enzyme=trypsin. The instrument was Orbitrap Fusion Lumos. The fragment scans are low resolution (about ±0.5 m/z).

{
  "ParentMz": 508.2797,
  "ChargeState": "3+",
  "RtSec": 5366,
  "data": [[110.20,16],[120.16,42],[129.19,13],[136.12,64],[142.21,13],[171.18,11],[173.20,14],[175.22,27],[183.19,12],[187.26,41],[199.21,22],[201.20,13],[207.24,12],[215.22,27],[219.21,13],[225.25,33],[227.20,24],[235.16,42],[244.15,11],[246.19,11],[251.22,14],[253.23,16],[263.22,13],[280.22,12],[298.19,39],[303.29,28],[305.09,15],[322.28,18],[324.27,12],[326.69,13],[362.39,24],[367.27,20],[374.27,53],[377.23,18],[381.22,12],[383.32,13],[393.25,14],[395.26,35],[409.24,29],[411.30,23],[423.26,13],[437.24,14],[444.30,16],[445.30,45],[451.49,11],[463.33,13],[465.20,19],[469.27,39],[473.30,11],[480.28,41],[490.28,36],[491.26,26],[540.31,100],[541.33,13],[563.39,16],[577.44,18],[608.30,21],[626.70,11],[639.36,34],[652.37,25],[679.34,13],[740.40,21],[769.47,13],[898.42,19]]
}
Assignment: ITPEALSATVAFFR, probability 0.99
Chemical formula: C71H111N17O20 | Monoisotopic mass: 1521.8191 Da | Precursor error: -1.2 ppm | Matched intensity: 30% | Residues the ladder does not order: I1-T2, P3-L6, S7-A8
Peak assignments: 175.22 y1 +R; 322.28 y2 +F; 469.27 y3 +F; 235.16 y3(2+); 540.31 y4 +A; 639.36 y5 +V; 740.40 y6 +T; 898.42 y8 +SA; 215.22 b2 +IT; 423.26 b4-18; 187.26 a2; 120.16 imm. F; 541.33 y4 isotope